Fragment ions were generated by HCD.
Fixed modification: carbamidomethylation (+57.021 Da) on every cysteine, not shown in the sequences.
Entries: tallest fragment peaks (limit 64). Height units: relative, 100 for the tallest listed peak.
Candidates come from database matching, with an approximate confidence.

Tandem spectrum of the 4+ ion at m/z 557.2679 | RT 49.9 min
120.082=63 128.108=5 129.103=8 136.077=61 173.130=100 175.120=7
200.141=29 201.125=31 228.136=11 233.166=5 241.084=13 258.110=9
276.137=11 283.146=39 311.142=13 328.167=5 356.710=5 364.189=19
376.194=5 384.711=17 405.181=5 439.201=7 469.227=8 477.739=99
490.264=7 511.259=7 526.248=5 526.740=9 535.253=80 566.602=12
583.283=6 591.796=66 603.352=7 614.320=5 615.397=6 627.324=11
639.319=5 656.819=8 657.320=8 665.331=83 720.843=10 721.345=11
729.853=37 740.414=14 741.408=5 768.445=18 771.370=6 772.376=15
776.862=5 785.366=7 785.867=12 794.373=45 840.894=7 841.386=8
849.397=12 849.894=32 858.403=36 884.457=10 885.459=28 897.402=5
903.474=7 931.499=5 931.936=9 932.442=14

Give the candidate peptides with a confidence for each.
TVYFQEEFLDGEHWRNR
Posterior probability: 99%

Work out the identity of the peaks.
120.08 [imm. F] | 136.08 [imm. Y] | 173.13 [a2] | 175.12 [y1] | 201.13 [b2] | 258.11 [internal-QE] | 276.14 [internal-FQ] | 283.15 [internal-YF-CO] | 311.14 [internal-YF] | 364.19 [b3] | 376.19 [y5-NH3++] | 384.71 [y5++] | 405.18 [internal-FQE] | 439.20 [internal-YFQ] | 469.23 [y7-NH3++] | 477.74 [y7++] | 511.26 [b4] | 526.25 [y8-H2O++] | 526.74 [y8-NH3++] | 535.25 [y8++] | 583.28 [y9-NH3++] | 591.80 [y9++] | 614.32 [y4-NH3] | 639.32 [b5] | 656.82 [y10-NH3++] | 657.32 [y10-NH3++ isotope] | 665.33 [y10++] | 720.84 [y11-H2O++] | 721.35 [y11-NH3++] | 729.85 [y11++] | 785.37 [y12-H2O++] | 785.87 [y12-NH3++] | 794.37 [y12++] | 849.40 [y13-H2O++] | 849.89 [y13-NH3++] | 858.40 [y13++] | 897.40 [b7] | 931.94 [y14++] | 932.44 [y14++ isotope]

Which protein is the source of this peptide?
Calreticulin-3 (CALR3, Q96L12), residues 20 to 36.

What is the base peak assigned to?
Identity of m/z 173.130: a2 - the first 2 residues (TV), charge 1+, minus CO.

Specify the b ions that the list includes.
b2, b3, b4, b5 and b7.

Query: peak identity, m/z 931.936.
What appears at m/z 931.936 is y14++, namely the last 14 residues (FQEEFLDGEHWRNR), charge 2+.